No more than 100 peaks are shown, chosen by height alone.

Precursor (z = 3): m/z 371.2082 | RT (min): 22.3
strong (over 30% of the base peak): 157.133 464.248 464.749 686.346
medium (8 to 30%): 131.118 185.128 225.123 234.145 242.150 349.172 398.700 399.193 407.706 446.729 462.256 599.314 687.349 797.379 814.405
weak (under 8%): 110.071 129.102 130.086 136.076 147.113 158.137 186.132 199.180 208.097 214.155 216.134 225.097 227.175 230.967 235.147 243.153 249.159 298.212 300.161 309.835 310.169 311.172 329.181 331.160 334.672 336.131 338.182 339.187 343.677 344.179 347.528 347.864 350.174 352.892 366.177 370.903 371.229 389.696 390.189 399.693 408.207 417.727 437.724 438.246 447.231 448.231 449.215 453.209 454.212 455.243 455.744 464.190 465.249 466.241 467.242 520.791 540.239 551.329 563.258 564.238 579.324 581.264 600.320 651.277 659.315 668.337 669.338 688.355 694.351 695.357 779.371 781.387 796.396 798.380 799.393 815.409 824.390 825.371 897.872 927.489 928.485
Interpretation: AILQSHIDSK [99%]
Calculated monoisotopic mass: 1110.6033 Da; Intensity explained: 84%; Neutral mass: 1110.603 Da; Order not shown by the fragments: none
Fragment assignments: y1 (147.113), y2 (234.145), y3 (349.172), y4 (462.256), y5 (599.314), y5(2+) (300.161), y6 (686.346), y6(2+) (343.677), y7 (814.405), y7(2+) (407.706), y8 (927.489), y8(2+) (464.248), y8(3+) (309.835), y9(2+) (520.791), y9(3+) (347.528), b2 (185.128), b3 (298.212), y1-H2O (129.102), y1-NH3 (130.086), y2-H2O (216.134), y3-H2O (331.160), y6-H2O (668.337), y6-H2O(2+) (334.672), y7-H2O (796.396), y7-NH3 (797.379), y7-H2O(2+) (398.700), y7-NH3(2+) (399.193), y8-H2O(2+) (455.243), a2 (157.133), IL-CO internal (199.180), LQ-CO internal (214.155), SH internal (225.097), IL internal (227.175), LQ internal (242.150), LQS-H2O internal (311.172), LQS internal (329.181), SHI internal (338.182), HID internal (366.177), SHID internal (453.209), LQSH internal (466.241), H immonium (110.071), a2+i (158.137), b2+i (186.132), y2+i (235.147), LQ internal+i (243.153), y8(3+)+i (310.169), SHI internal+i (339.187), y6(2+)+i (344.179), y9(3+)+i (347.864), y3+i (350.174), y7-NH3(2+)+i (399.693), y7(2+)+i (408.207), SHID internal+i (454.212), y8-H2O(2+)+i (455.744), y8(2+)+i (464.749), y8(2+)+2i (465.249), LQSH internal+i (467.242), y5+i (600.320), y6-H2O+i (669.338), y6+i (687.349), y6+2i (688.355), y7-NH3+i (798.380), y7+i (815.409), y8+i (928.485)

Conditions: Recorded for this sample: run type: standard. The method of fragmentation was HCD. Source: synthetic peptides.